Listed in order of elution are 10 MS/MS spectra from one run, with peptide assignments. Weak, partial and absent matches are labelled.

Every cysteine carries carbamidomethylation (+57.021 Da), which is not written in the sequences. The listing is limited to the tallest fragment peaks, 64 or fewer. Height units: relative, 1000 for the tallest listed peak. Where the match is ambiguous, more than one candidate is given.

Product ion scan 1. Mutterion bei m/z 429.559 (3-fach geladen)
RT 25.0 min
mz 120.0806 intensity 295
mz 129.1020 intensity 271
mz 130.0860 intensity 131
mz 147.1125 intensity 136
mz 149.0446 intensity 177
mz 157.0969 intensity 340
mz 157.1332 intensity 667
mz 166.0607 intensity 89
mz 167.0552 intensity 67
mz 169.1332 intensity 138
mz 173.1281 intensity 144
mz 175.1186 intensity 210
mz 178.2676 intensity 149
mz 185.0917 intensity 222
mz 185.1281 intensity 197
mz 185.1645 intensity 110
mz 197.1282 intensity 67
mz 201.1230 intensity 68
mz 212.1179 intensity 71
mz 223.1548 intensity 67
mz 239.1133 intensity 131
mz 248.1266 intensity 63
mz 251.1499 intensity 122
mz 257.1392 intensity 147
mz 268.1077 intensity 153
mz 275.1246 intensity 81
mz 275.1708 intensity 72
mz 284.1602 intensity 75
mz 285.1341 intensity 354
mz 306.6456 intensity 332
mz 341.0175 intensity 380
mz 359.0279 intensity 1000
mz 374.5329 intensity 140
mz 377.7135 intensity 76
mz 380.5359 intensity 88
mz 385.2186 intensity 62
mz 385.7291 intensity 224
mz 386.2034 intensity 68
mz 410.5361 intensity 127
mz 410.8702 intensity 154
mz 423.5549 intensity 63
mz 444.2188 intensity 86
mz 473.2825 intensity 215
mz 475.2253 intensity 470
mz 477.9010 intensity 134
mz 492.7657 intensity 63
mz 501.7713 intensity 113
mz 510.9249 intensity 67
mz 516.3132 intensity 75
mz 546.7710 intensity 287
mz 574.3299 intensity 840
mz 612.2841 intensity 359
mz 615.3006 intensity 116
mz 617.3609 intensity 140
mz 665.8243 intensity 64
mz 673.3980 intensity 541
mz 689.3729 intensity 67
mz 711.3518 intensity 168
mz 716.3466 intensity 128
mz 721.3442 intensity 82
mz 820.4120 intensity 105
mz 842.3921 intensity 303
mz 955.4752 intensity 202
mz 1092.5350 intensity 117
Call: FHFTHTIQQK
Probability correct: 0.90
Annotated peaks:
mz 120.0806 intensity 295 = Imm-F
mz 129.1020 intensity 271 = y1-H2O
mz 130.0860 intensity 131 = y1-NH3
mz 147.1125 intensity 136 = y1
mz 149.0446 intensity 177 = n/a
mz 157.0969 intensity 340 = n/a
mz 157.1332 intensity 667 = n/a
mz 166.0607 intensity 89 = n/a
mz 167.0552 intensity 67 = n/a
mz 169.1332 intensity 138 = n/a
mz 173.1281 intensity 144 = n/a
mz 175.1186 intensity 210 = n/a
mz 178.2676 intensity 149 = n/a
mz 185.0917 intensity 222 = n/a
mz 185.1281 intensity 197 = n/a
mz 185.1645 intensity 110 = n/a
mz 197.1282 intensity 67 = n/a
mz 201.1230 intensity 68 = n/a
mz 212.1179 intensity 71 = n/a
mz 223.1548 intensity 67 = n/a
mz 239.1133 intensity 131 = n/a
mz 248.1266 intensity 63 = n/a
mz 251.1499 intensity 122 = n/a
mz 257.1392 intensity 147 = a2
mz 268.1077 intensity 153 = n/a
mz 275.1246 intensity 81 = n/a
mz 275.1708 intensity 72 = y2
mz 284.1602 intensity 75 = n/a
mz 285.1341 intensity 354 = b2
mz 306.6456 intensity 332 = n/a
mz 341.0175 intensity 380 = n/a
mz 359.0279 intensity 1000 = n/a
mz 374.5329 intensity 140 = n/a
mz 377.7135 intensity 76 = y6++
mz 380.5359 intensity 88 = y9+++
mz 385.2186 intensity 62 = y3-H2O
mz 385.7291 intensity 224 = n/a
mz 386.2034 intensity 68 = y3-NH3
mz 410.5361 intensity 127 = n/a
mz 410.8702 intensity 154 = n/a
mz 423.5549 intensity 63 = precursor-H2O+++
mz 444.2188 intensity 86 = n/a
mz 473.2825 intensity 215 = n/a
mz 475.2253 intensity 470 = n/a
mz 477.9010 intensity 134 = n/a
mz 492.7657 intensity 63 = y8-H2O++
mz 501.7713 intensity 113 = y8++
mz 510.9249 intensity 67 = n/a
mz 516.3132 intensity 75 = y4
mz 546.7710 intensity 287 = n/a
mz 574.3299 intensity 840 = n/a
mz 612.2841 intensity 359 = n/a
mz 615.3006 intensity 116 = n/a
mz 617.3609 intensity 140 = y5
mz 665.8243 intensity 64 = n/a
mz 673.3980 intensity 541 = n/a
mz 689.3729 intensity 67 = n/a
mz 711.3518 intensity 168 = n/a
mz 716.3466 intensity 128 = n/a
mz 721.3442 intensity 82 = n/a
mz 820.4120 intensity 105 = n/a
mz 842.3921 intensity 303 = n/a
mz 955.4752 intensity 202 = n/a
mz 1092.5350 intensity 117 = n/a
Probably co-isolated: SPVTNIAR/2 at m/z 429.24, with 175.1186: y1, 185.0917: b2, 284.1602: b3, 473.2825: y4, 574.3299: y5, 673.3980: y6

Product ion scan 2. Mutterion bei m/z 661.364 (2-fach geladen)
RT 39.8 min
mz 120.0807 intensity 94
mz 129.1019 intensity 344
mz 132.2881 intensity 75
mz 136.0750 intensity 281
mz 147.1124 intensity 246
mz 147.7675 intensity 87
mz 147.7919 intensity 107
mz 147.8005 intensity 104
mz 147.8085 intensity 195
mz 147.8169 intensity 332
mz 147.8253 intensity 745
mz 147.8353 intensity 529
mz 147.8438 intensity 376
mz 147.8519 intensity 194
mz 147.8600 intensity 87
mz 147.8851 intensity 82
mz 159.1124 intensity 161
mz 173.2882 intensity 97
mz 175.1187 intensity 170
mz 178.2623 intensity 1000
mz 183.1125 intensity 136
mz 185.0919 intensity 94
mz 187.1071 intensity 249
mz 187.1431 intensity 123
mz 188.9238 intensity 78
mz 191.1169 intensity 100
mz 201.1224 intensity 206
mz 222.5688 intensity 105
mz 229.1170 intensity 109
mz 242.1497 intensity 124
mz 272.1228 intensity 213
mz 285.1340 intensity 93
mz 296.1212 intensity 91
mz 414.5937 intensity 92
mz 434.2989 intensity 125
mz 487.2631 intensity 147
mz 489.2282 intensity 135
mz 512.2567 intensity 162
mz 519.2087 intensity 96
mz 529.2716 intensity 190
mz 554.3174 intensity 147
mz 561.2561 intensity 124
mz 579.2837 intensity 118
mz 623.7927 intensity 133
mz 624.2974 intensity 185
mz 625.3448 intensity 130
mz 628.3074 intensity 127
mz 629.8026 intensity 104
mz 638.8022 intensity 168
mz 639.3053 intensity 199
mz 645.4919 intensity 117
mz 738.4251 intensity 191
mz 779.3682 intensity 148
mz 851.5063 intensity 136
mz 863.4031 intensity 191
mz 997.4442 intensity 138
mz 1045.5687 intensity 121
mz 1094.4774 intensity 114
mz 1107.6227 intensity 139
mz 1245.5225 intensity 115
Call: DVGAQILLHNNK
Probability correct: 0.90
Annotated peaks:
mz 120.0807 intensity 94 = n/a
mz 129.1019 intensity 344 = y1-H2O
mz 132.2881 intensity 75 = n/a
mz 136.0750 intensity 281 = n/a
mz 147.1124 intensity 246 = y1
mz 147.7675 intensity 87 = n/a
mz 147.7919 intensity 107 = n/a
mz 147.8005 intensity 104 = n/a
mz 147.8085 intensity 195 = n/a
mz 147.8169 intensity 332 = n/a
mz 147.8253 intensity 745 = n/a
mz 147.8353 intensity 529 = n/a
mz 147.8438 intensity 376 = n/a
mz 147.8519 intensity 194 = n/a
mz 147.8600 intensity 87 = n/a
mz 147.8851 intensity 82 = n/a
mz 159.1124 intensity 161 = n/a
mz 173.2882 intensity 97 = n/a
mz 175.1187 intensity 170 = n/a
mz 178.2623 intensity 1000 = n/a
mz 183.1125 intensity 136 = n/a
mz 185.0919 intensity 94 = n/a
mz 187.1071 intensity 249 = a2
mz 187.1431 intensity 123 = n/a
mz 188.9238 intensity 78 = n/a
mz 191.1169 intensity 100 = n/a
mz 201.1224 intensity 206 = n/a
mz 222.5688 intensity 105 = n/a
mz 229.1170 intensity 109 = n/a
mz 242.1497 intensity 124 = n/a
mz 272.1228 intensity 213 = b3
mz 285.1340 intensity 93 = n/a
mz 296.1212 intensity 91 = n/a
mz 414.5937 intensity 92 = n/a
mz 434.2989 intensity 125 = n/a
mz 487.2631 intensity 147 = n/a
mz 489.2282 intensity 135 = n/a
mz 512.2567 intensity 162 = y4
mz 519.2087 intensity 96 = n/a
mz 529.2716 intensity 190 = n/a
mz 554.3174 intensity 147 = y10++
mz 561.2561 intensity 124 = n/a
mz 579.2837 intensity 118 = n/a
mz 623.7927 intensity 133 = n/a
mz 624.2974 intensity 185 = n/a
mz 625.3448 intensity 130 = y5
mz 628.3074 intensity 127 = n/a
mz 629.8026 intensity 104 = n/a
mz 638.8022 intensity 168 = n/a
mz 639.3053 intensity 199 = n/a
mz 645.4919 intensity 117 = n/a
mz 738.4251 intensity 191 = y6
mz 779.3682 intensity 148 = n/a
mz 851.5063 intensity 136 = y7
mz 863.4031 intensity 191 = n/a
mz 997.4442 intensity 138 = n/a
mz 1045.5687 intensity 121 = n/a
mz 1094.4774 intensity 114 = n/a
mz 1107.6227 intensity 139 = y10
mz 1245.5225 intensity 115 = n/a

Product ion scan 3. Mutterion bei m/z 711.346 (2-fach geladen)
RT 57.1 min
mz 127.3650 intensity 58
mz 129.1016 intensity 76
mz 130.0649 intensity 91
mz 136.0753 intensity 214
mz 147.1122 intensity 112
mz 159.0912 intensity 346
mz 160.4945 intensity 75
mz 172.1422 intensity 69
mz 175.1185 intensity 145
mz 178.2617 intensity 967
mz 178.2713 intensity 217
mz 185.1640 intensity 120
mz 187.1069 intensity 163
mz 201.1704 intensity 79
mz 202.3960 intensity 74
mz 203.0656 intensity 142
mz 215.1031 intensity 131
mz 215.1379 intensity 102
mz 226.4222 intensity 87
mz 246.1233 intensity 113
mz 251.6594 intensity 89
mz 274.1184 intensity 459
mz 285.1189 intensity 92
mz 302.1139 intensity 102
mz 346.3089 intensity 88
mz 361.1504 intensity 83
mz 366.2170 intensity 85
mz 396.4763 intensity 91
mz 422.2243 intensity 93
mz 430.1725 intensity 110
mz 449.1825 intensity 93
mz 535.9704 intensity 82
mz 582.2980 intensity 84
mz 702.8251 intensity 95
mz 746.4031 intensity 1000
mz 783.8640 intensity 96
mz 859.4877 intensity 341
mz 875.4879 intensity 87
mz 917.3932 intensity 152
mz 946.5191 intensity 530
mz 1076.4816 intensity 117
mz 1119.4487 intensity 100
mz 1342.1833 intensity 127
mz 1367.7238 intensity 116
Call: SDSWSLPNLSSTK
Probability correct: 0.99
Annotated peaks:
mz 127.3650 intensity 58 = n/a
mz 129.1016 intensity 76 = y1-H2O
mz 130.0649 intensity 91 = n/a
mz 136.0753 intensity 214 = n/a
mz 147.1122 intensity 112 = y1
mz 159.0912 intensity 346 = Imm-W
mz 160.4945 intensity 75 = n/a
mz 172.1422 intensity 69 = n/a
mz 175.1185 intensity 145 = n/a
mz 178.2617 intensity 967 = n/a
mz 178.2713 intensity 217 = n/a
mz 185.1640 intensity 120 = n/a
mz 187.1069 intensity 163 = n/a
mz 201.1704 intensity 79 = n/a
mz 202.3960 intensity 74 = n/a
mz 203.0656 intensity 142 = b2
mz 215.1031 intensity 131 = n/a
mz 215.1379 intensity 102 = n/a
mz 226.4222 intensity 87 = n/a
mz 246.1233 intensity 113 = n/a
mz 251.6594 intensity 89 = n/a
mz 274.1184 intensity 459 = n/a
mz 285.1189 intensity 92 = n/a
mz 302.1139 intensity 102 = n/a
mz 346.3089 intensity 88 = n/a
mz 361.1504 intensity 83 = int SWS
mz 366.2170 intensity 85 = n/a
mz 396.4763 intensity 91 = n/a
mz 422.2243 intensity 93 = y4
mz 430.1725 intensity 110 = n/a
mz 449.1825 intensity 93 = n/a
mz 535.9704 intensity 82 = n/a
mz 582.2980 intensity 84 = n/a
mz 702.8251 intensity 95 = n/a
mz 746.4031 intensity 1000 = y7
mz 783.8640 intensity 96 = n/a
mz 859.4877 intensity 341 = y8
mz 875.4879 intensity 87 = n/a
mz 917.3932 intensity 152 = n/a
mz 946.5191 intensity 530 = y9
mz 1076.4816 intensity 117 = n/a
mz 1119.4487 intensity 100 = n/a
mz 1342.1833 intensity 127 = n/a
mz 1367.7238 intensity 116 = n/a

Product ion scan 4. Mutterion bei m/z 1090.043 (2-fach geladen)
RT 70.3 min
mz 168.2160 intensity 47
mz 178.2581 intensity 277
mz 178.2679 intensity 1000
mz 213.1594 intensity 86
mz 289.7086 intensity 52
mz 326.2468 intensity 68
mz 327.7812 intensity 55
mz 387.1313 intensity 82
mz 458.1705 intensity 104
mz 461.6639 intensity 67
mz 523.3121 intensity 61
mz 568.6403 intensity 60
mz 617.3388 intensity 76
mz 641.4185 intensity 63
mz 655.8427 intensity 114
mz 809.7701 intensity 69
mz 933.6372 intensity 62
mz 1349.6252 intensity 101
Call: VLLFQTQSQEEMQGWINK
Probability correct: 0.60
Runners-up: something else - 0.40
Annotated peaks:
mz 168.2160 intensity 47 = n/a
mz 178.2581 intensity 277 = n/a
mz 178.2679 intensity 1000 = n/a
mz 213.1594 intensity 86 = b2
mz 289.7086 intensity 52 = n/a
mz 326.2468 intensity 68 = b3
mz 327.7812 intensity 55 = n/a
mz 387.1313 intensity 82 = n/a
mz 458.1705 intensity 104 = n/a
mz 461.6639 intensity 67 = n/a
mz 523.3121 intensity 61 = n/a
mz 568.6403 intensity 60 = n/a
mz 617.3388 intensity 76 = y5
mz 641.4185 intensity 63 = n/a
mz 655.8427 intensity 114 = n/a
mz 809.7701 intensity 69 = n/a
mz 933.6372 intensity 62 = n/a
mz 1349.6252 intensity 101 = y11

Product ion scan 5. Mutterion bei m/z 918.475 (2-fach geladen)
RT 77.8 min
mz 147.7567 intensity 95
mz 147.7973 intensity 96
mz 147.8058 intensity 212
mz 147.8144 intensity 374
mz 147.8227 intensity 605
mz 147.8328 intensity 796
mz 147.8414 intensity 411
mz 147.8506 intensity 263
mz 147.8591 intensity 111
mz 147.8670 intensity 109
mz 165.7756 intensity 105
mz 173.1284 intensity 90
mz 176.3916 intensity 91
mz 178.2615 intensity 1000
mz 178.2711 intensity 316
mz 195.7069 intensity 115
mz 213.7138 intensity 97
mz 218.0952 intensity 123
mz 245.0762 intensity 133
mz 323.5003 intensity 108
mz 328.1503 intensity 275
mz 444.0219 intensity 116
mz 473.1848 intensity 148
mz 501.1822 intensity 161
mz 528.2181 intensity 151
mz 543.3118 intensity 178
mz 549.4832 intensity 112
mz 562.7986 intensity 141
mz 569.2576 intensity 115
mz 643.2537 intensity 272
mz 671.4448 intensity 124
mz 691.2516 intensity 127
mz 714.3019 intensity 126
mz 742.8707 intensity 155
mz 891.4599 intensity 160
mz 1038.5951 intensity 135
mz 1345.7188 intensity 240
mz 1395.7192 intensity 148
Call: TPEIIDLYSNFPIGEK
Probability correct: 0.90
Annotated peaks:
mz 147.7567 intensity 95 = n/a
mz 147.7973 intensity 96 = n/a
mz 147.8058 intensity 212 = n/a
mz 147.8144 intensity 374 = n/a
mz 147.8227 intensity 605 = n/a
mz 147.8328 intensity 796 = n/a
mz 147.8414 intensity 411 = n/a
mz 147.8506 intensity 263 = n/a
mz 147.8591 intensity 111 = n/a
mz 147.8670 intensity 109 = n/a
mz 165.7756 intensity 105 = n/a
mz 173.1284 intensity 90 = n/a
mz 176.3916 intensity 91 = n/a
mz 178.2615 intensity 1000 = n/a
mz 178.2711 intensity 316 = n/a
mz 195.7069 intensity 115 = n/a
mz 213.7138 intensity 97 = n/a
mz 218.0952 intensity 123 = n/a
mz 245.0762 intensity 133 = n/a
mz 323.5003 intensity 108 = n/a
mz 328.1503 intensity 275 = b3
mz 444.0219 intensity 116 = n/a
mz 473.1848 intensity 148 = n/a
mz 501.1822 intensity 161 = n/a
mz 528.2181 intensity 151 = n/a
mz 543.3118 intensity 178 = y5
mz 549.4832 intensity 112 = n/a
mz 562.7986 intensity 141 = n/a
mz 569.2576 intensity 115 = n/a
mz 643.2537 intensity 272 = n/a
mz 671.4448 intensity 124 = n/a
mz 691.2516 intensity 127 = n/a
mz 714.3019 intensity 126 = n/a
mz 742.8707 intensity 155 = n/a
mz 891.4599 intensity 160 = y8
mz 1038.5951 intensity 135 = n/a
mz 1345.7188 intensity 240 = n/a
mz 1395.7192 intensity 148 = y12

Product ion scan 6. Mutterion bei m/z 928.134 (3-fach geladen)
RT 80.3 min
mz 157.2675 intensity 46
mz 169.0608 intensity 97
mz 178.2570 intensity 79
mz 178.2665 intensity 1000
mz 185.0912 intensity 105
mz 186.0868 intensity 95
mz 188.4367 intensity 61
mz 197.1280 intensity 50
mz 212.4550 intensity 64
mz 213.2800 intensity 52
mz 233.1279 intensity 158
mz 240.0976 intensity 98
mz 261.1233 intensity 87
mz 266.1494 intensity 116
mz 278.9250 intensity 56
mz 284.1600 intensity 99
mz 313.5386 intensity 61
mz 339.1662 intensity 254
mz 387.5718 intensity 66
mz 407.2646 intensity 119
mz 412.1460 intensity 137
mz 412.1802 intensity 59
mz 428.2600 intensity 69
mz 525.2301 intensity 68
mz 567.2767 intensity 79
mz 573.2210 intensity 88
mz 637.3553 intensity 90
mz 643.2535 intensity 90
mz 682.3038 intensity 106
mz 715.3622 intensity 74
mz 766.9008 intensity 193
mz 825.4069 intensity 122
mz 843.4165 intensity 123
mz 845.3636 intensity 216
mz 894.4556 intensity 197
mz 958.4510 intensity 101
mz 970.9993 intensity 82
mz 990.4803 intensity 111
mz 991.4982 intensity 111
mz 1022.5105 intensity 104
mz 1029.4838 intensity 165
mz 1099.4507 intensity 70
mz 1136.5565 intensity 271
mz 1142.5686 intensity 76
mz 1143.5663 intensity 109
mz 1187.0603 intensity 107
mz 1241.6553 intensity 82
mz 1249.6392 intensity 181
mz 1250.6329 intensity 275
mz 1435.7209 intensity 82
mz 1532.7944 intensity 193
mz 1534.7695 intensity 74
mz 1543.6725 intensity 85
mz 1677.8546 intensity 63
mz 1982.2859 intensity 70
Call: GQLTTDQVFPYPSVLNQEQTEFLK
Probability correct: 0.90
Annotated peaks:
mz 157.2675 intensity 46 = n/a
mz 169.0608 intensity 97 = b2-NH3
mz 178.2570 intensity 79 = n/a
mz 178.2665 intensity 1000 = n/a
mz 185.0912 intensity 105 = n/a
mz 186.0868 intensity 95 = b2
mz 188.4367 intensity 61 = n/a
mz 197.1280 intensity 50 = n/a
mz 212.4550 intensity 64 = n/a
mz 213.2800 intensity 52 = n/a
mz 233.1279 intensity 158 = n/a
mz 240.0976 intensity 98 = n/a
mz 261.1233 intensity 87 = n/a
mz 266.1494 intensity 116 = int PSV-H2O
mz 278.9250 intensity 56 = n/a
mz 284.1600 intensity 99 = int PSV
mz 313.5386 intensity 61 = n/a
mz 339.1662 intensity 254 = n/a
mz 387.5718 intensity 66 = n/a
mz 407.2646 intensity 119 = y3
mz 412.1460 intensity 137 = n/a
mz 412.1802 intensity 59 = n/a
mz 428.2600 intensity 69 = n/a
mz 525.2301 intensity 68 = n/a
mz 567.2767 intensity 79 = n/a
mz 573.2210 intensity 88 = n/a
mz 637.3553 intensity 90 = y5
mz 643.2535 intensity 90 = n/a
mz 682.3038 intensity 106 = n/a
mz 715.3622 intensity 74 = n/a
mz 766.9008 intensity 193 = y13++
mz 825.4069 intensity 122 = b8-H2O
mz 843.4165 intensity 123 = b8
mz 845.3636 intensity 216 = n/a
mz 894.4556 intensity 197 = y7
mz 958.4510 intensity 101 = n/a
mz 970.9993 intensity 82 = n/a
mz 990.4803 intensity 111 = b9
mz 991.4982 intensity 111 = n/a
mz 1022.5105 intensity 104 = y8
mz 1029.4838 intensity 165 = n/a
mz 1099.4507 intensity 70 = n/a
mz 1136.5565 intensity 271 = y9
mz 1142.5686 intensity 76 = n/a
mz 1143.5663 intensity 109 = n/a
mz 1187.0603 intensity 107 = n/a
mz 1241.6553 intensity 82 = n/a
mz 1249.6392 intensity 181 = y10
mz 1250.6329 intensity 275 = y10 isotope
mz 1435.7209 intensity 82 = n/a
mz 1532.7944 intensity 193 = y13
mz 1534.7695 intensity 74 = n/a
mz 1543.6725 intensity 85 = n/a
mz 1677.8546 intensity 63 = y14-H2O
mz 1982.2859 intensity 70 = n/a

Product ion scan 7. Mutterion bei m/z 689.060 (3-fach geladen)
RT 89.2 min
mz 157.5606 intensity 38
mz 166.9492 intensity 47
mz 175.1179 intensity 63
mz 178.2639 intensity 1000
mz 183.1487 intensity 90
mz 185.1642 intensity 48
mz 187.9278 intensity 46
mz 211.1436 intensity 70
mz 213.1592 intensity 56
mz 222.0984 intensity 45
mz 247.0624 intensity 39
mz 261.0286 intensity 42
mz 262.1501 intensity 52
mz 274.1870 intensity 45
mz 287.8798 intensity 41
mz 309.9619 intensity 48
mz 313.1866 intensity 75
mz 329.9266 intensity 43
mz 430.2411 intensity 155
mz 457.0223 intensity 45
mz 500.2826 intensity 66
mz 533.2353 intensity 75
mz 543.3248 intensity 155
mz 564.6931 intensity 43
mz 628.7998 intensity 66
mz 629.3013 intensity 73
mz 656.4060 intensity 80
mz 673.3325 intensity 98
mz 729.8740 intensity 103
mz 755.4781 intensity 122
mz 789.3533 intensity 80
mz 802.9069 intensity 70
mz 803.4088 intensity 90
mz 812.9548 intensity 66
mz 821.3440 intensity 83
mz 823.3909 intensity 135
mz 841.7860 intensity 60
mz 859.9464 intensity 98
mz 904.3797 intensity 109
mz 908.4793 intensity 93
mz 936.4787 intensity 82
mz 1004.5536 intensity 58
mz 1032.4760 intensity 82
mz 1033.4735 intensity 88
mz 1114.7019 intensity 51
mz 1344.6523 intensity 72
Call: IVVEPPDAAAFTVVLLAPSR
Probability correct: 0.90
Annotated peaks:
mz 157.5606 intensity 38 = n/a
mz 166.9492 intensity 47 = n/a
mz 175.1179 intensity 63 = y1
mz 178.2639 intensity 1000 = n/a
mz 183.1487 intensity 90 = n/a
mz 185.1642 intensity 48 = a2
mz 187.9278 intensity 46 = n/a
mz 211.1436 intensity 70 = n/a
mz 213.1592 intensity 56 = b2
mz 222.0984 intensity 45 = n/a
mz 247.0624 intensity 39 = n/a
mz 261.0286 intensity 42 = n/a
mz 262.1501 intensity 52 = y2
mz 274.1870 intensity 45 = n/a
mz 287.8798 intensity 41 = n/a
mz 309.9619 intensity 48 = n/a
mz 313.1866 intensity 75 = n/a
mz 329.9266 intensity 43 = n/a
mz 430.2411 intensity 155 = y4
mz 457.0223 intensity 45 = n/a
mz 500.2826 intensity 66 = n/a
mz 533.2353 intensity 75 = n/a
mz 543.3248 intensity 155 = y5
mz 564.6931 intensity 43 = n/a
mz 628.7998 intensity 66 = n/a
mz 629.3013 intensity 73 = n/a
mz 656.4060 intensity 80 = y6
mz 673.3325 intensity 98 = n/a
mz 729.8740 intensity 103 = n/a
mz 755.4781 intensity 122 = y7
mz 789.3533 intensity 80 = n/a
mz 802.9069 intensity 70 = n/a
mz 803.4088 intensity 90 = n/a
mz 812.9548 intensity 66 = y16++
mz 821.3440 intensity 83 = n/a
mz 823.3909 intensity 135 = n/a
mz 841.7860 intensity 60 = n/a
mz 859.9464 intensity 98 = n/a
mz 904.3797 intensity 109 = n/a
mz 908.4793 intensity 93 = n/a
mz 936.4787 intensity 82 = n/a
mz 1004.5536 intensity 58 = n/a
mz 1032.4760 intensity 82 = n/a
mz 1033.4735 intensity 88 = n/a
mz 1114.7019 intensity 51 = n/a
mz 1344.6523 intensity 72 = n/a
Probably co-isolated: DNTIEHLLPLFLAQLKDECPEVR/4 at m/z 688.36, with 274.1870: y2, 500.2826: y4, 789.3533: y6, 823.3909: b7, 904.3797: y7, 936.4787: b8, 1032.4760: y8, 1344.6523: y11

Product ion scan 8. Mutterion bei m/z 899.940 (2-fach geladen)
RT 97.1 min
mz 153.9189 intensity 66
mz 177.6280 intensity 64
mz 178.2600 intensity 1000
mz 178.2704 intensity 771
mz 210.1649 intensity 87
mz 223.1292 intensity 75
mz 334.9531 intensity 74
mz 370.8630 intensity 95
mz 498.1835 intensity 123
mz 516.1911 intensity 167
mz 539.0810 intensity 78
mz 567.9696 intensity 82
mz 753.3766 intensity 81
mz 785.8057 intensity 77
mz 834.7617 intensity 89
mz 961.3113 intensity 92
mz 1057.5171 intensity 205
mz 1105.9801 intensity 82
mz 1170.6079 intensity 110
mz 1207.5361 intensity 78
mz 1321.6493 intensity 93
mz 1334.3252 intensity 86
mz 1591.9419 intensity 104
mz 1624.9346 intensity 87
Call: (ac)-AEGDTLLSVDYEIFGK
Probability correct: 0.60
Runners-up: something else - 0.40
Annotated peaks:
mz 153.9189 intensity 66 = n/a
mz 177.6280 intensity 64 = n/a
mz 178.2600 intensity 1000 = n/a
mz 178.2704 intensity 771 = n/a
mz 210.1649 intensity 87 = n/a
mz 223.1292 intensity 75 = n/a
mz 334.9531 intensity 74 = n/a
mz 370.8630 intensity 95 = n/a
mz 498.1835 intensity 123 = b5-H2O
mz 516.1911 intensity 167 = b5
mz 539.0810 intensity 78 = n/a
mz 567.9696 intensity 82 = n/a
mz 753.3766 intensity 81 = n/a
mz 785.8057 intensity 77 = n/a
mz 834.7617 intensity 89 = n/a
mz 961.3113 intensity 92 = n/a
mz 1057.5171 intensity 205 = y9
mz 1105.9801 intensity 82 = n/a
mz 1170.6079 intensity 110 = y10
mz 1207.5361 intensity 78 = n/a
mz 1321.6493 intensity 93 = n/a
mz 1334.3252 intensity 86 = n/a
mz 1591.9419 intensity 104 = n/a
mz 1624.9346 intensity 87 = n/a

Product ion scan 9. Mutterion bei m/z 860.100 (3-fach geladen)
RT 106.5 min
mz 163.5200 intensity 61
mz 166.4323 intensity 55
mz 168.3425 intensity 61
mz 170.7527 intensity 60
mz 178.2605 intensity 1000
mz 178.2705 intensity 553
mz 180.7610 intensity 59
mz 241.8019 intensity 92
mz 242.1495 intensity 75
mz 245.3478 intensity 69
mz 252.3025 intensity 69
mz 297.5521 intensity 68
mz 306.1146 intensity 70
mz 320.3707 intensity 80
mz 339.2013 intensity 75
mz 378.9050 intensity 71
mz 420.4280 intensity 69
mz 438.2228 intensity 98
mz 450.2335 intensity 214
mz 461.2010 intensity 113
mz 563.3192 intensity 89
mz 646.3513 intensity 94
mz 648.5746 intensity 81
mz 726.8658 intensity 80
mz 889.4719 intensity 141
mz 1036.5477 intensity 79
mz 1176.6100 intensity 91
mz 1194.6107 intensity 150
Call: (pyro)-QPIQITM(ox)PFTDIGTFETVWQVK
Probability correct: 0.60
Runners-up: something else - 0.40
Annotated peaks:
mz 163.5200 intensity 61 = n/a
mz 166.4323 intensity 55 = n/a
mz 168.3425 intensity 61 = n/a
mz 170.7527 intensity 60 = n/a
mz 178.2605 intensity 1000 = n/a
mz 178.2705 intensity 553 = n/a
mz 180.7610 intensity 59 = n/a
mz 241.8019 intensity 92 = n/a
mz 242.1495 intensity 75 = n/a
mz 245.3478 intensity 69 = n/a
mz 252.3025 intensity 69 = n/a
mz 297.5521 intensity 68 = n/a
mz 306.1146 intensity 70 = n/a
mz 320.3707 intensity 80 = n/a
mz 339.2013 intensity 75 = int PIQ
mz 378.9050 intensity 71 = n/a
mz 420.4280 intensity 69 = n/a
mz 438.2228 intensity 98 = n/a
mz 450.2335 intensity 214 = b4
mz 461.2010 intensity 113 = int PFTD
mz 563.3192 intensity 89 = b5
mz 646.3513 intensity 94 = b6-H2O
mz 648.5746 intensity 81 = n/a
mz 726.8658 intensity 80 = n/a
mz 889.4719 intensity 141 = y7
mz 1036.5477 intensity 79 = y8
mz 1176.6100 intensity 91 = y10-H2O
mz 1194.6107 intensity 150 = y10

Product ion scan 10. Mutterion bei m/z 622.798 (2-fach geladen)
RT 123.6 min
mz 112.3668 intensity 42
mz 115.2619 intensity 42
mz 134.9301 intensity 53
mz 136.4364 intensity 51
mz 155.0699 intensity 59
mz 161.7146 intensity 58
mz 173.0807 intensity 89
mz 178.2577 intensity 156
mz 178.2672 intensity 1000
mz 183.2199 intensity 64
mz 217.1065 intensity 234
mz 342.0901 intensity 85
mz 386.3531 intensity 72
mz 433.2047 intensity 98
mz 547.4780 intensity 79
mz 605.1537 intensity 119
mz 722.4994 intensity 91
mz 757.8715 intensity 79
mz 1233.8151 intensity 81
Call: TFHVETPEER
Probability correct: 0.60
Runners-up: something else - 0.40
Annotated peaks:
mz 112.3668 intensity 42 = n/a
mz 115.2619 intensity 42 = n/a
mz 134.9301 intensity 53 = n/a
mz 136.4364 intensity 51 = n/a
mz 155.0699 intensity 59 = n/a
mz 161.7146 intensity 58 = n/a
mz 173.0807 intensity 89 = n/a
mz 178.2577 intensity 156 = n/a
mz 178.2672 intensity 1000 = n/a
mz 183.2199 intensity 64 = n/a
mz 217.1065 intensity 234 = n/a
mz 342.0901 intensity 85 = n/a
mz 386.3531 intensity 72 = n/a
mz 433.2047 intensity 98 = y3
mz 547.4780 intensity 79 = n/a
mz 605.1537 intensity 119 = n/a
mz 722.4994 intensity 91 = n/a
mz 757.8715 intensity 79 = n/a
mz 1233.8151 intensity 81 = n/a

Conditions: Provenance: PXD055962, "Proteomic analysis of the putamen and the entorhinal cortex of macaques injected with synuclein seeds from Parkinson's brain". Baboons were injected in the striatum with small or large alpha-synuclein proteopathic seeds purified from Parkinson's disease brains to study prion-like spreading in primates. Proteomics of the putamen (local) and entorhinal cortex (distant) was performed to assess temporal and spatial responses to seed injection. The sample: organism: Papio (baboon). Digestion of the proteins employed trypsin. The instrument was Orbitrap Fusion Lumos, and the fragmentation method was HCD.